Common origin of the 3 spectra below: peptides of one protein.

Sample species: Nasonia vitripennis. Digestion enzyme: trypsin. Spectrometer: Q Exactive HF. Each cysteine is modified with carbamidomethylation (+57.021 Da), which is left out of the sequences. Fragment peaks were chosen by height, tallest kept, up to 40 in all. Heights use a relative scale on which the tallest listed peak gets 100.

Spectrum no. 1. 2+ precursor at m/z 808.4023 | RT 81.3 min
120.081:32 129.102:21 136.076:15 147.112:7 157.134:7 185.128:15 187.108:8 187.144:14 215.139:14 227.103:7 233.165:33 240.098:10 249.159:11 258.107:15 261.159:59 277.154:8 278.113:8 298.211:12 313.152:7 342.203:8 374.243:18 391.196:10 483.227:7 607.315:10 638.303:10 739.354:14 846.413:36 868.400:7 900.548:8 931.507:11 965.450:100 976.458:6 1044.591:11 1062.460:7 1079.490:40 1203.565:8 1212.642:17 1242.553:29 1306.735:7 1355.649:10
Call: LFLYNPETGAFMGR (confident, 99%)
Labelled peaks:
120.081,F immonium
136.076,Y immonium
227.103,internal PE
233.165,a2
249.159,internal LY-CO
261.159,b2
277.154,internal LY
278.113,internal YN
374.243,b3
391.196,internal LYN
483.227,y9^2
638.303,y6
739.354,y7
868.400,y8
965.450,y9
1062.460,y10-NH3
1079.490,y10
1242.553,y11
1355.649,y12

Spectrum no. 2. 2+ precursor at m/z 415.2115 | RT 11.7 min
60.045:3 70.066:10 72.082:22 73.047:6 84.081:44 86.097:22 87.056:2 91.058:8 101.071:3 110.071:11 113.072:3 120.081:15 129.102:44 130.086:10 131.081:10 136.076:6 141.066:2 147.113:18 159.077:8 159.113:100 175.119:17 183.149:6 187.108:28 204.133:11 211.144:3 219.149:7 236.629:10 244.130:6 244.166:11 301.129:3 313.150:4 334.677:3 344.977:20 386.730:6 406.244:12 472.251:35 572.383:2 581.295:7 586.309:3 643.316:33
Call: SVGNPAER (fairly confident, 90%)
Labelled peaks:
60.045,a1
70.066,P immonium
72.082,V immonium
87.056,N immonium
159.113,a2
175.119,y1
187.108,b2
236.629,y4^2
244.130,b3
472.251,y4
643.316,y6

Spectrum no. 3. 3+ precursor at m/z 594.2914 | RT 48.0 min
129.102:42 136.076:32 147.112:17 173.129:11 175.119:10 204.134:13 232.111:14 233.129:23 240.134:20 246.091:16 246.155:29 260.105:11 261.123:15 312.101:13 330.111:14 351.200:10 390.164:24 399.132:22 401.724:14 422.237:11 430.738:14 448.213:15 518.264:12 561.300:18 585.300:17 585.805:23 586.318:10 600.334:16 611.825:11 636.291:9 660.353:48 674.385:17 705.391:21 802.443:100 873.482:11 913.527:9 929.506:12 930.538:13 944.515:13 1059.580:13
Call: ESMNPYEKPPSVAFGK (confident, 99%)
Labelled peaks:
129.102,y1-H2O
136.076,Y immonium
147.112,y1
204.134,y2
233.129,internal PY-CO
246.091,internal MN
261.123,internal PY
330.111,b3-H2O
351.200,y3
390.164,internal PYE
401.724,y8^2
422.237,y4
611.825,y11^2
660.353,y12^2
705.391,y7
802.443,y8
930.538,y9
1059.580,y10

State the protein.
Sodium/potassium-transporting ATPase subunit beta-2 (100120574, A0A7M7G5J6).

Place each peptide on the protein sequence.
ESMNPYEKPPSVAFGK (13-28), LFLYNPETGAFMGR (32-45), SVGNPAER (227-234).

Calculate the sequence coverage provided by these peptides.
Covered residues: 38/323 (12%).